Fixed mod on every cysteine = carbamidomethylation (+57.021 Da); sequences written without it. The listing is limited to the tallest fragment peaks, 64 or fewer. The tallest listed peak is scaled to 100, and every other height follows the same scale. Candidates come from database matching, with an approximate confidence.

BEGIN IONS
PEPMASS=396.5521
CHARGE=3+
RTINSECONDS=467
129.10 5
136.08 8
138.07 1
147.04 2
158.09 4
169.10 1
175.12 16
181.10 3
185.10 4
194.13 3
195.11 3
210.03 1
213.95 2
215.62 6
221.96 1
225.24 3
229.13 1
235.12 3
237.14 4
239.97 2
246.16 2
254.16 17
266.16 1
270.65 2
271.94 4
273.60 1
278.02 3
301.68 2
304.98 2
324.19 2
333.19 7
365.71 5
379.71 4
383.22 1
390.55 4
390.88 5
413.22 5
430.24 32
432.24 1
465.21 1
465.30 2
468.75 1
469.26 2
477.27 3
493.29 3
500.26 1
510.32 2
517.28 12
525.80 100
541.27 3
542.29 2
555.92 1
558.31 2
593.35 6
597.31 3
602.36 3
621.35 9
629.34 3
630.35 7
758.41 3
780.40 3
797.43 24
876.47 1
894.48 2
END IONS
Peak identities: 158.09 y(1)-NH3, 169.10 internal-PA, 175.12 y(1), 215.62 y(4)^2, 229.13 y(2)-NH3, 235.12 b(2), 246.16 y(2), 254.16 internal-PR, 270.65 y(5)-H2O^2, 333.19 y(3), 379.71 b(7)^2, 390.55 precursor-H2O^3, 390.88 precursor-NH3^3, 413.22 y(4)-NH3, 430.24 y(4), 468.75 y(9)-NH3^2, 469.26 y(9)-NH3^2 M+1, 477.27 y(9)^2, 493.29 internal-PRPAA, 517.28 y(10)-NH3^2, 525.80 y(10)^2, 541.27 y(5)-NH3, 542.29 b(5)-NH3, 558.31 y(5), 602.36 a(6), 621.35 internal-PRPAAQ, 629.34 y(6), 630.35 b(6), 758.41 b(7), 780.40 y(8)-NH3, 797.43 y(8)
Best match: HPRPAAQPSAR
Confidence: 99%
Other possibilities: none close
Elemental formula: C50H82N20O14
Explained intensity: 77%
Bond coverage: 9 of 10
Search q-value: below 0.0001
From protein: Mitochondrial carrier homolog 1 (MTCH1, Q9NZJ7)
Location: 53-63
Neutral mass: 1186.634 Da

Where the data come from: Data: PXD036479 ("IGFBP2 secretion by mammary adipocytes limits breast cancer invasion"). Taxonomy: Homo sapiens. Sample conditions: material: conditioned medium; extract: GFP-trap immunoprecipitation after DTBP cross-linking. enzyme=trypsin. MS instrument: Q Exactive HF | fragmentation: HCD.